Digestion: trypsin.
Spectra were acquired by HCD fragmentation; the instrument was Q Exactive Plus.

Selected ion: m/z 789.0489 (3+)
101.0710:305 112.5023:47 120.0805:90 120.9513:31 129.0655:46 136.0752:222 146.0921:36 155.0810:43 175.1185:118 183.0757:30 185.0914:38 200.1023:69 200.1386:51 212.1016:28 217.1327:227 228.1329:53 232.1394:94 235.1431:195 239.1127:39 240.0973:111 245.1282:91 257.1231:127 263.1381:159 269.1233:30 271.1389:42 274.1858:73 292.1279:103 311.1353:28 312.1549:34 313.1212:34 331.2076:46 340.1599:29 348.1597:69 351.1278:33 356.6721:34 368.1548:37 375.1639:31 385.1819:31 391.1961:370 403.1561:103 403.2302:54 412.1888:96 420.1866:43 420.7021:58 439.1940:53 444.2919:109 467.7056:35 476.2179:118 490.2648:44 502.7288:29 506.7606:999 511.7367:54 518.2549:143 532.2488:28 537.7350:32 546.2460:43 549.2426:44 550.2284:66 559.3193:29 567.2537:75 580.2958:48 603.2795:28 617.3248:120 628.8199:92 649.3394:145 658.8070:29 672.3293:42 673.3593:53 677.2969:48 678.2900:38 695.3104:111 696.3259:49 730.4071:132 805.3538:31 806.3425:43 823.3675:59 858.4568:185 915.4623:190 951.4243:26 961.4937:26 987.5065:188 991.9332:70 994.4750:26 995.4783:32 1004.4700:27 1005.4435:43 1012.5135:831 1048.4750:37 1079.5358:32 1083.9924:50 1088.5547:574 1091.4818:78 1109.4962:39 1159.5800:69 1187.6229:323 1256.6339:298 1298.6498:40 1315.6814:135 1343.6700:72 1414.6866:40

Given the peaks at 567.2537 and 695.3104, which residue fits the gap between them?
The spacing comes out at 128.0567. That corresponds to glutamine (Q), residue mass 128.0586.

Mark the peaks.
ion	m/z
a1	101.0710
imm(F)	120.0805
imm(Y)	136.0752
PG internal	155.0810
y1	175.1185
SP internal	185.0914
QA internal	200.1023
PGG internal	212.1016
PF-CO internal	217.1327
y2	232.1394
b2-H2O	239.1127
b2-NH3	240.0973
PF internal	245.1282
b2	257.1231
QY internal	292.1279
YF internal	311.1353
y3	331.2076
PGGQ internal	340.1599
QQQ internal	385.1819
b3-NH3	403.1561
b3	420.1866
QYF internal	439.1940
y4	444.2919
y10++	506.7606
FQQQ internal	532.2488
b4-H2O	549.2426
b4-NH3	550.2284
y5	559.3193
b4	567.2537
y11++	580.2958
y12++	628.8199
y13++	672.3293
y6	673.3593
b5-H2O	677.2969
b5-NH3	678.2900
b5	695.3104
b6-H2O	805.3538
b6-NH3	806.3425
b6	823.3675
y9	915.4623
b7	951.4243
y10-NH3	995.4783
b8-NH3	1005.4435
y10	1012.5135
b9-H2O	1091.4818
b9	1109.4962
y11	1159.5800
y12	1256.6339
y13	1343.6700

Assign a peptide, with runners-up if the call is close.
QQYFQQQASPFPGGQNDLVGR (99%)
Apparently also in the isolation window: VYQVTEQLVDEVR (2+), giving b2 263.1381, y2 274.1858, b3 391.1961, y3 403.2302, b4 490.2648, y4 518.2549, y5 617.3248, y6 730.4071, b8 961.4937, y8 987.5065, y9 1088.5547, y10 1187.6229, y11 1315.6814